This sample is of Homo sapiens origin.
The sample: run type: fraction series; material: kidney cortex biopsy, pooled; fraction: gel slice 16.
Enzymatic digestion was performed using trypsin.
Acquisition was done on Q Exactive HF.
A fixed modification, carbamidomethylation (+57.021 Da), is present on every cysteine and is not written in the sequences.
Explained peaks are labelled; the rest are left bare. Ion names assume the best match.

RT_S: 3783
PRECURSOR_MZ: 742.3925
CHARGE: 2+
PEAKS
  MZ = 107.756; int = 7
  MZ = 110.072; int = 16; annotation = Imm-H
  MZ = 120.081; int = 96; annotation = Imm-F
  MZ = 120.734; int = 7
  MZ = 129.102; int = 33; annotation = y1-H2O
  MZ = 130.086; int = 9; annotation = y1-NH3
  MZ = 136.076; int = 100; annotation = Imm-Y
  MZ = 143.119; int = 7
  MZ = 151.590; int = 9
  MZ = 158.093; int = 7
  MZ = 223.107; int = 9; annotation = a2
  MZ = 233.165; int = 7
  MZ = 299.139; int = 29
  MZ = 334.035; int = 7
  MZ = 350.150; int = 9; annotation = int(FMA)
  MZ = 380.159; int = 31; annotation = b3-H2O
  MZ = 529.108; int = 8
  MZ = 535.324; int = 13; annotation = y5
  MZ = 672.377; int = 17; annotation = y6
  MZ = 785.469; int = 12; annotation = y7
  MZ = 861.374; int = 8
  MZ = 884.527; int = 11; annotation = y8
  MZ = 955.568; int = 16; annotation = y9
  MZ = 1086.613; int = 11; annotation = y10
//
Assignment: YSFMAVIHFAGLK
ID confidence: firm
Modified residues: none; Mass error: +0.7 ppm; Explained intensity: 80%; Bond coverage: 6 of 12; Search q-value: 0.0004; Protein match: UDP-glucose 4-epimerase (GALE, Q14376); Position in protein: 80-92; Order not fixed by the main ion series: Y1-F3, F9-K13